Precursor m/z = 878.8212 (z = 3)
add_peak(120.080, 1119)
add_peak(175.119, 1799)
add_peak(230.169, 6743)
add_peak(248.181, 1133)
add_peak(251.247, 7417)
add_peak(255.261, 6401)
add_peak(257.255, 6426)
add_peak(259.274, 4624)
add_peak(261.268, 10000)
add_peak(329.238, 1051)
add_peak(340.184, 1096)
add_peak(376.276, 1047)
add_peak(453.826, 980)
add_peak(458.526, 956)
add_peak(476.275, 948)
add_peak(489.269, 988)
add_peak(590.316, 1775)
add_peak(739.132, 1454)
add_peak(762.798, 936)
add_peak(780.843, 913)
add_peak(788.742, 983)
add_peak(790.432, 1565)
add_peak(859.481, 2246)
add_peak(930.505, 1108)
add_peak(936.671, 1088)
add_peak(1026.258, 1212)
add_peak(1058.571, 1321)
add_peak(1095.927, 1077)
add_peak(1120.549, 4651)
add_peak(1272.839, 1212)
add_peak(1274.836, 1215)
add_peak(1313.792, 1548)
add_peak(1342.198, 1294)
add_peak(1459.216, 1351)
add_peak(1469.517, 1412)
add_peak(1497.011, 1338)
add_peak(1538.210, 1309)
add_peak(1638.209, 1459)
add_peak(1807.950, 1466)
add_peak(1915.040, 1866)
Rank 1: (tmt)-VC(cam)TISGASDK(tmt)VQAAIQMIQR (0.90)
Backbone bonds with an ion: 8 of 19 | Taxon: Mytilus galloprovincialis | Order not shown by the fragments: I4-S5, G6-D9, K10-V11, Q12-A13, A14-Q19
Peak identities:
* 175.119 = y1
* 230.169 = cleaved tag
* 329.238 = b1
* 489.269 = b2
* 590.316 = b3
* 790.432 = b5
* 859.481 = y7
* 1058.571 = y9
* 1120.549 = b9
* 1915.040 = y16-NH3

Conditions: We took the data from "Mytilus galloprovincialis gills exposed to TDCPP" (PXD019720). Derived from Mytilus galloprovincialis. Recorded for this sample: run type: fraction series; material: gills; mixed conditions: control, solvent control (acetone) and TDCPP 10 µg/L at 7 and 28 days; extract: high pH reversed-phase peptide fraction; fraction: fraction 8. Enzyme: trypsin. Data were collected on LTQ Orbitrap Elite.